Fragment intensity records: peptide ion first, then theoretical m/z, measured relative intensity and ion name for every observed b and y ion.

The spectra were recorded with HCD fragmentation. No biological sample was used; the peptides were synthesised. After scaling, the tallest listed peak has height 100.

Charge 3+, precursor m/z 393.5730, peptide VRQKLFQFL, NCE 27
132.102;100.0 y1, 256.177;12.4 b2, 256.669;4.5 b4 2+, 279.170;19.0 y2, 313.211;13.0 b5 2+, 384.235;16.0 b3,
386.745;33.0 b6 2+, 450.774;20.8 b7 2+, 512.330;15.0 b4, 524.309;17.3 b8 2+, 625.414;19.5 b5, 772.483;31.9 b6,
900.541;9.3 b7

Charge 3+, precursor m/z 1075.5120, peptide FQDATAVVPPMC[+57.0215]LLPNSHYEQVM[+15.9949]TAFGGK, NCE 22
147.113;3.4 y1, 276.134;18.1 b2, 391.161;8.3 b3, 462.198;11.5 b4, 563.246;9.7 b5, 634.283;15.8 b6,
733.352;32.0 b7, 832.420;50.4 b8, 841.386;3.1 y15 2+, 1197.058;100.0 y21 2+, 1246.592;33.2 y22 2+, 1296.126;16.9 y23 2+,
1331.645;6.8 y24 2+

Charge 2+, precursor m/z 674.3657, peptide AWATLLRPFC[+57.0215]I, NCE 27
132.102;5.0 y1, 258.124;71.6 b2, 292.133;18.1 y2, 329.161;15.0 b3, 430.208;10.2 b4, 536.254;27.7 y4,
543.293;6.7 b5, 692.355;39.8 y5, 805.439;66.5 y6, 812.478;45.5 b7, 918.523;27.9 y7, 1019.571;73.5 y8,
1056.599;8.5 b9, 1090.608;100.0 y9

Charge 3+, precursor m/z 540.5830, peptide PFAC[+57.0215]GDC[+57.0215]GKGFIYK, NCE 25
147.113;8.6 y1, 245.128;18.1 b2, 310.176;8.8 y2, 316.166;6.3 b3, 378.226;0.6 y6 2+, 406.737;0.8 y7 2+,
423.260;1.3 y3, 476.196;2.9 b4, 486.752;17.6 y8 2+, 497.199;0.4 b9 2+, 525.710;1.1 b10 2+, 533.218;0.9 b5,
544.266;0.3 y9 2+, 570.329;1.1 y4, 572.776;7.8 y10 2+, 599.244;4.6 b11 2+, 627.350;7.2 y5, 648.245;9.3 b6,
652.792;26.9 y11 2+, 655.786;4.5 b12 2+, 688.310;100.0 y12 2+, 737.318;2.2 b13 2+, 755.445;1.0 y6, 761.844;65.4 y13 2+,
808.275;0.9 b7, 812.466;2.3 y7, 865.297;1.1 b8, 972.497;2.5 y8, 993.392;0.7 b9, 1087.524;0.7 y9,
1144.546;3.7 y10, 1197.482;0.5 b11, 1304.576;0.6 y11, 1310.566;0.4 b12

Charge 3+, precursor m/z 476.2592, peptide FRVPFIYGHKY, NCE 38
182.081;4.3 y1, 202.126;3.3 b3 2+, 224.121;1.6 y3 2+, 250.653;5.1 b4 2+, 252.632;1.3 y4 2+, 304.177;33.3 b2,
310.176;34.2 y2, 324.187;1.7 b5 2+, 334.164;5.5 y5 2+, 403.245;85.8 b3, 447.235;15.5 y3, 500.298;4.9 b4,
504.257;22.0 y4, 623.348;0.5 b10 2+, 647.366;100.0 b5, 667.320;23.6 y5, 760.450;12.7 b6, 780.404;4.7 y6,
923.514;0.4 b7, 927.472;0.8 y7, 980.535;2.1 b8

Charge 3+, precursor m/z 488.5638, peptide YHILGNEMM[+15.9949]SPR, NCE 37
175.119;29.1 y1, 253.623;2.2 y4 2+, 272.172;21.8 y2, 301.130;100.0 b2, 319.143;2.2 y5 2+, 359.204;54.1 y3,
414.206;70.0 b7 2+, 414.214;70.0 b3, 506.239;62.4 y4, 527.298;13.4 b4, 584.319;11.2 b5, 637.280;16.1 y5,
698.362;15.9 b6, 766.322;2.1 y6, 827.405;17.9 b7